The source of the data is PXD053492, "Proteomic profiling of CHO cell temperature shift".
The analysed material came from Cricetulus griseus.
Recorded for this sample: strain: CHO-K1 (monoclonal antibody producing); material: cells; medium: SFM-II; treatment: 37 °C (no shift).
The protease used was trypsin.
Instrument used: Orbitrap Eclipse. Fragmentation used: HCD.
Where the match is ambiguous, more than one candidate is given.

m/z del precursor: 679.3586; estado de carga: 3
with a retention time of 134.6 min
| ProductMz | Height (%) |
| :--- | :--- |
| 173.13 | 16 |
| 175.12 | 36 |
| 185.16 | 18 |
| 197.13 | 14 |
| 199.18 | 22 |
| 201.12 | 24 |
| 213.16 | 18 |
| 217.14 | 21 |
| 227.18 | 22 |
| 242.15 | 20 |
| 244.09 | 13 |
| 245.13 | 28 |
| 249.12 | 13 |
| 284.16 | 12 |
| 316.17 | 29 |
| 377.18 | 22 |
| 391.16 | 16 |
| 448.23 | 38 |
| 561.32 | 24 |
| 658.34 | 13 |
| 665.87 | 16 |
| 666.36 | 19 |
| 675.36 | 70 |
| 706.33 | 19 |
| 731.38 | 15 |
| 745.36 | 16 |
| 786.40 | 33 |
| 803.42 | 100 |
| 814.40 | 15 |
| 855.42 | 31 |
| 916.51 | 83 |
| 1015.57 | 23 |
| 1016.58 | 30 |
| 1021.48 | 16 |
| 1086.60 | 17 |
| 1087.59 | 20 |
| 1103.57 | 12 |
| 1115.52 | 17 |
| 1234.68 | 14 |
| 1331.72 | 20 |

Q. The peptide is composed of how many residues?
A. A total of 18 residues.

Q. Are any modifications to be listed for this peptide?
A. Yes, it has carbamidomethylation on C16.

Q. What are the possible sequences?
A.
  GAFTSLEPFAVLQNLC[Carbamidomethyl]IR [secure, 99%]

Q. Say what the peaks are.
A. y6 = 803.42, y7 = 916.51, y5 = 675.36, y3 = 448.23, y1 = 175.12, y6-NH3 = 786.40, int. PFA = 316.17, int. PF = 245.13, int. SL = 201.12, y4 = 561.32, y8 = 1015.57, b4 = 377.18, int. PF-CO = 217.14, int. LQ = 242.15, b7 = 706.33, int. VL-CO = 185.16, int. VL = 213.16, y9 = 1086.60, int. SL-CO = 173.13, y11^2 = 665.87, b10 = 1021.48, int. FT = 249.12, y5-NH3 = 658.34

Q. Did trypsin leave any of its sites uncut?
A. Count: 0.